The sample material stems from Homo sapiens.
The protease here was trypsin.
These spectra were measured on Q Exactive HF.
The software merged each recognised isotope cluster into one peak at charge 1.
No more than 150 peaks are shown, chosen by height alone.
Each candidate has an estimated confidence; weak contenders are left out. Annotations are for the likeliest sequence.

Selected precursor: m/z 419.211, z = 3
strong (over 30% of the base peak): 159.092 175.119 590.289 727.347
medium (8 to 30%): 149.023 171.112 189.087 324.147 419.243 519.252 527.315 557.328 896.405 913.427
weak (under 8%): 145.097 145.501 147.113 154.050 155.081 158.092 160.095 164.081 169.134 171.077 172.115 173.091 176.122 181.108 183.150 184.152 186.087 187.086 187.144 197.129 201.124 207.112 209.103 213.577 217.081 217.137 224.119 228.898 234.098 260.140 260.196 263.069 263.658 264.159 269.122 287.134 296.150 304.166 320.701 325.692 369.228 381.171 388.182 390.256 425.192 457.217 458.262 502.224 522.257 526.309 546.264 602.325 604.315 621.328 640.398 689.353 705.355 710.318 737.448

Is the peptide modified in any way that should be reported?
No, none.

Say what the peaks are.
175.119	y(1)
519.252	y(4)
590.289	y(5)
727.347	y(6)
913.427	y(7)
457.217	y(7) 2+
171.112	b(2)
158.092	y(1)-NH3
287.134	y(2)-NH3
388.182	y(3)-NH3
502.224	y(4)-NH3
710.318	y(6)-NH3
896.405	y(7)-NH3
145.097	int. AT-CO
155.081	int. AT-H2O
173.091	int. AT
181.108	int. HA-CO
186.087	int. AN
209.103	int. HA
296.150	int. WH-CO
324.147	int. WH
425.192	int. TWH
159.092	imm W
160.095	imm W isotope
172.115	b(2) isotope
176.122	y(1) isotope

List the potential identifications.
1) AVATWHANTER (99%)

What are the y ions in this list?
y1, y4, y5, y6 and y7.